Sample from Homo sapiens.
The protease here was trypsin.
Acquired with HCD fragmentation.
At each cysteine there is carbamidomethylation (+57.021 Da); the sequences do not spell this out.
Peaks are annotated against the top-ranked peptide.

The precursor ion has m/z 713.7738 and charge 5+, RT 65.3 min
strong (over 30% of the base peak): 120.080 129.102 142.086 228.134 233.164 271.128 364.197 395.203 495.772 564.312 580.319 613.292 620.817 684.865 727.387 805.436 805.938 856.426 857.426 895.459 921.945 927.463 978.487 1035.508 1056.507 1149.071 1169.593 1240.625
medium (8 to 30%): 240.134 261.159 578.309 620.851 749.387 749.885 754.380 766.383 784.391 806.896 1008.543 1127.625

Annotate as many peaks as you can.
120.080 -> immonium F, 142.086 -> b1, 228.134 -> internal LN, 233.164 -> internal LF-CO, 261.159 -> internal LF, 271.128 -> b2, 364.197 -> y6^2+, 395.203 -> y3, 495.772 -> b9-H2O^2+, 578.309 -> b10^2+, 580.319 -> y5, 613.292 -> b5, 620.817 -> y11^2+, 684.865 -> y12^2+, 727.387 -> y6, 749.387 -> y13^2+, 749.885 -> y13^2+ isotope, 766.383 -> y21^3+, 805.436 -> b15^2+, 805.938 -> b15^2+ isotope, 806.896 -> y14^2+, 856.426 -> y7, 857.426 -> y15^2+, 895.459 -> b8, 921.945 -> y16^2+, 927.463 -> y8, 978.487 -> y17^2+, 1008.543 -> b9, 1035.508 -> y18^2+, 1056.507 -> y9, 1149.071 -> y21^2+, 1169.593 -> y10, 1240.625 -> y11

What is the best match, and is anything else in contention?
#1 [Acetyl]-VEADRPGKLFIGGLNLETDEKALEAEFGKYGR (prob. 99%)

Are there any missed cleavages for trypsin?
missed=3; after K8, K21 and K29.

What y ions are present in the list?
y3, y5, y6, y7, y8, y9, y10, y11, y12, y13, y14, y15, y16, y17, y18 and y21.